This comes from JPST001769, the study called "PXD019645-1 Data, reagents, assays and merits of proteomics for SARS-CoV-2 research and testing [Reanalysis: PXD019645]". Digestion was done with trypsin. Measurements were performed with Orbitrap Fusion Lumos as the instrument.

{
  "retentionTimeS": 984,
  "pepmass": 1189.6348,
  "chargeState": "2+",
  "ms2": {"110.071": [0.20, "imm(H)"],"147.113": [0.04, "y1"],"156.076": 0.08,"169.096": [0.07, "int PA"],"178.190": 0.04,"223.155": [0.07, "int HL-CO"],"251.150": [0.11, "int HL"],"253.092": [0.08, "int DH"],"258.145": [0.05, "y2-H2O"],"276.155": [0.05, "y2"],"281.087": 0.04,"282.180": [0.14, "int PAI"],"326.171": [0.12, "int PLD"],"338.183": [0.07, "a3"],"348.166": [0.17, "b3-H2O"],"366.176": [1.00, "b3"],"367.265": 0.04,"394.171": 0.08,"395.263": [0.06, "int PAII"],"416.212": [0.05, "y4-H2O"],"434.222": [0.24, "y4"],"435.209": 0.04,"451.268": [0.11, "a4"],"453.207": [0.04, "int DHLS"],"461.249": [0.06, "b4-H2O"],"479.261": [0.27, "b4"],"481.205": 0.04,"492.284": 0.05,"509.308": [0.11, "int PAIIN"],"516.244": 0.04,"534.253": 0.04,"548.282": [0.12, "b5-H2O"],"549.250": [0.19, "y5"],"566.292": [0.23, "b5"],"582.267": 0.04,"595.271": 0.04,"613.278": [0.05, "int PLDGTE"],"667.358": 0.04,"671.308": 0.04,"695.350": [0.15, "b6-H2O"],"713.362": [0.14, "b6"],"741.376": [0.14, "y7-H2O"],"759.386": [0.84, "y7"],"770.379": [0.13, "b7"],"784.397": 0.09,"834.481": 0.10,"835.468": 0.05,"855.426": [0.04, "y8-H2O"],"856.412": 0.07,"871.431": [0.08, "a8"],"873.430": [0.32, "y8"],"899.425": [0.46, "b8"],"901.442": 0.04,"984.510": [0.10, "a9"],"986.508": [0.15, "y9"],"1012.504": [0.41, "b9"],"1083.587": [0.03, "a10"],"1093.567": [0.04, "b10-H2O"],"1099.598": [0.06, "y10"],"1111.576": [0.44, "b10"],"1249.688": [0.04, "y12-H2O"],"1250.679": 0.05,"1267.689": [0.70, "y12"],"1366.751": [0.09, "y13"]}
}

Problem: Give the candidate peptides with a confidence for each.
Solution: IDHLSFGELVPAIINPLDGTEK
P(correct): 99%